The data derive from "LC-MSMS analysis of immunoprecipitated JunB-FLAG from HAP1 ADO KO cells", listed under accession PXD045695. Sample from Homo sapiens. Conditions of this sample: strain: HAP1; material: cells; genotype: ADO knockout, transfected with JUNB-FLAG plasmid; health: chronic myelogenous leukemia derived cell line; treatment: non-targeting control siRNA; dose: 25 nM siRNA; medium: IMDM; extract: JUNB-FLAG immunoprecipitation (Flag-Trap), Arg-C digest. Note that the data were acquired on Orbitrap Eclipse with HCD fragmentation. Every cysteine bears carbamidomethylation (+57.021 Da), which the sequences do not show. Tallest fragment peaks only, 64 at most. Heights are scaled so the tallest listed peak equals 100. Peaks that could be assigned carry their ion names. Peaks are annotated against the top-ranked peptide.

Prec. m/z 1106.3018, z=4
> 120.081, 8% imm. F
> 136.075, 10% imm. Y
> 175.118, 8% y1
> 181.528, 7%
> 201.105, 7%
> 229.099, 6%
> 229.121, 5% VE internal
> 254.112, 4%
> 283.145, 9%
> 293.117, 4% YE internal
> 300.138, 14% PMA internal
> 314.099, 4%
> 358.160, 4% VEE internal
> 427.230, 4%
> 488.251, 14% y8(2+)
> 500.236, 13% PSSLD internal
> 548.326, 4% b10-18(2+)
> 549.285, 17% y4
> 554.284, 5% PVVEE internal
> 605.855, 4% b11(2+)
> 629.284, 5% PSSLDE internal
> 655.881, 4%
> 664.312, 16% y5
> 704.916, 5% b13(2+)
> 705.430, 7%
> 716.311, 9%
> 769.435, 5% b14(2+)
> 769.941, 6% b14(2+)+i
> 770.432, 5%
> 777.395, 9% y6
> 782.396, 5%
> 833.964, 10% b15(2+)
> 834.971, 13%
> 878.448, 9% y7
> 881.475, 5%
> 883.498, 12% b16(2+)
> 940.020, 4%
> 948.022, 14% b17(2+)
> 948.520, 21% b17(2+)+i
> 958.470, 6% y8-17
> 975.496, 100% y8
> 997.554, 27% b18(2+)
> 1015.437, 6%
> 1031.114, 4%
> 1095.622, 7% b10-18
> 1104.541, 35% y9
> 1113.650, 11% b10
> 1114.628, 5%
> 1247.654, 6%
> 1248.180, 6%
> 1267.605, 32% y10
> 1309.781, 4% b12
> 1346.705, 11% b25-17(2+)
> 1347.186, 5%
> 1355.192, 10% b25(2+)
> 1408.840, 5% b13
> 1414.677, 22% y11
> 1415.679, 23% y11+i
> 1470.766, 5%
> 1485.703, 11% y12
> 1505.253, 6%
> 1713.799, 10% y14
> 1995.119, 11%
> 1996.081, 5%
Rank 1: KPRPVSLFSTPVVEEVEVPSSLDESPMAFYEPTLDCTLR (confidence 0.99)
Elemental formula: C197H309N47O64S2
Theoretical neutral mass: 4421.1811 Da
Precursor mass error: -0.7 ppm
Bond coverage: 20 of 38
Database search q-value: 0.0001
From protein: General transcription factor 3C polypeptide 1 (GTF3C1, Q12789)
Taxon: Homo sapiens
Precursor neutral mass: 4421.178 Da
Stretches of unproven order: K1-T10, P19-S25, P26-M27, C36-L38